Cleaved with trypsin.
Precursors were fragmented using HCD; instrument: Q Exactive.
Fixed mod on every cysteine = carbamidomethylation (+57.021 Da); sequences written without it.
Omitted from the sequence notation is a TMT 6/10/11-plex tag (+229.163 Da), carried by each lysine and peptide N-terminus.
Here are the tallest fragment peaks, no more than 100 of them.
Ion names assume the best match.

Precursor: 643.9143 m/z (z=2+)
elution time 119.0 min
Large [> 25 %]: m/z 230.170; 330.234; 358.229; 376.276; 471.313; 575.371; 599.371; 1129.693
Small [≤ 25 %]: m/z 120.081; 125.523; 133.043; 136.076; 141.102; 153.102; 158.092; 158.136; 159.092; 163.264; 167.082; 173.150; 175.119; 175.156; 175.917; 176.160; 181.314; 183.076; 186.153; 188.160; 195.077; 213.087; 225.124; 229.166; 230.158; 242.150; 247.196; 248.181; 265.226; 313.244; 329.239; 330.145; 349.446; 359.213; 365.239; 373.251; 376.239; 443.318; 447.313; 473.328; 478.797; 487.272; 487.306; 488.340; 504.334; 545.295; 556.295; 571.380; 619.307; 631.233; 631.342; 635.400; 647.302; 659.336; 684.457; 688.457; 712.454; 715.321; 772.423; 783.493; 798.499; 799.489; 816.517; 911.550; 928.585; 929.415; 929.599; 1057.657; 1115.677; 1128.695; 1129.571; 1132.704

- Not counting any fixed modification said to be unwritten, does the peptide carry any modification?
  No modifications to list.

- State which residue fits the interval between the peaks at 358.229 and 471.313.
  Here the gap is 113.084, a match for leucine or isoleucine (L/I) with its residue mass of 113.084.

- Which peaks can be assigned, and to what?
  y1 (376.276); y2 (504.334); y3 (575.371); y4 (688.457); y5 (816.517); y6 (929.599); b1 (358.229); b2 (471.313); b3 (599.371); b4 (712.454); b5 (783.493); b6 (911.550); y2-NH3 (487.306); y5-NH3 (799.489); a1 (330.234); a2 (443.318); a3 (571.380); a4 (684.457); precursor-NH3^2 (635.400); internal-IQ (242.150); intact tag (230.170)

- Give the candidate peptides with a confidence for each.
  QIQLAQK (confidence 99%)